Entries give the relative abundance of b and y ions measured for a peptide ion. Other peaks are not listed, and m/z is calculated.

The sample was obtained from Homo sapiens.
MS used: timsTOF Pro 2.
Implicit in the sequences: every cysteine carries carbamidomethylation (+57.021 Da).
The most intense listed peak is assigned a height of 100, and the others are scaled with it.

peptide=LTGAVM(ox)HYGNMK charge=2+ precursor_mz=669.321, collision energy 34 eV
343.1976   100 b4
589.3014   100 b6
726.3604   78 b7
1123.5023   75 y10
449.2177   74 y4
442.2660   65 b5
215.1390   56 b2
896.3753   54 y7
1224.5500   48 y11
749.3399   47 y6
1060.4880   46 b10
946.4451   38 b9
889.4236   11 b8
995.4437   11 y8
1191.5286   11 b11
612.2810   10 y5

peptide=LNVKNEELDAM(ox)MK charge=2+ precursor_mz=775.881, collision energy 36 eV
327.2027   100 b3
1323.6283   88 y11
724.3368   74 y6
1096.4650   66 y9
496.2258   59 y4
698.3832   54 b6
940.5098   52 b8
827.4258   50 b7
569.3406   41 b5
1404.6498   39 b12
982.4220   12 y8
1055.5367   12 b9
1126.5739   12 b10

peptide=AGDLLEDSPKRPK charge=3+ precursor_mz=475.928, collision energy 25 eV
591.8457   100 y10^2
649.3591   89 y11^2
677.8699   86 y12^2
478.7616   68 y8^2
470.2609   63 b5
535.3036   57 y9^2
414.2403   52 y7^2
244.1656   51 y2
356.7269   45 y6^2
400.2667   39 y3
712.4464   34 y6
956.5160   33 y8
625.4144   31 y5
528.3616   21 y4
357.1768   15 b4
827.4734   15 y7
1069.6000   11 y9

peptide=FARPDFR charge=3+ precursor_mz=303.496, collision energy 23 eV
322.1874   100 y2
534.2671   74 y4
345.6877   54 y5^2
437.2143   53 y3
381.2063   35 y6^2
472.2667   31 b4
267.6372   29 y4^2
587.2936   25 b5
375.2139   16 b3

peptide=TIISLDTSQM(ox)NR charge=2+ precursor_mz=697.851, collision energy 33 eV
651.2879   100 y5
867.3625   72 y7
643.3661   58 b6
980.4466   48 y8
752.3356   47 y6
1180.5626   40 y10
831.4458   33 b8
528.3392   27 b5
436.1973   25 y3
1293.6467   23 y11
1067.4786   17 y9
415.2551   15 b4
564.2559   6 y4

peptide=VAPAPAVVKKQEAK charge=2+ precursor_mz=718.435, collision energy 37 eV
339.2027   100 b4
268.1656   86 b3
705.4294   71 b8
1336.7947   69 y13
830.5094   65 y7
731.4410   61 y6
475.2511   59 y4
1097.6677   59 y10
929.5778   55 y8
1168.7048   53 y11
1265.7576   44 y12
603.3461   42 y5
833.5244   40 b9
507.2926   35 b6
1218.7205   31 b12
436.2554   25 b5
1000.6149   22 y9
606.3610   21 b7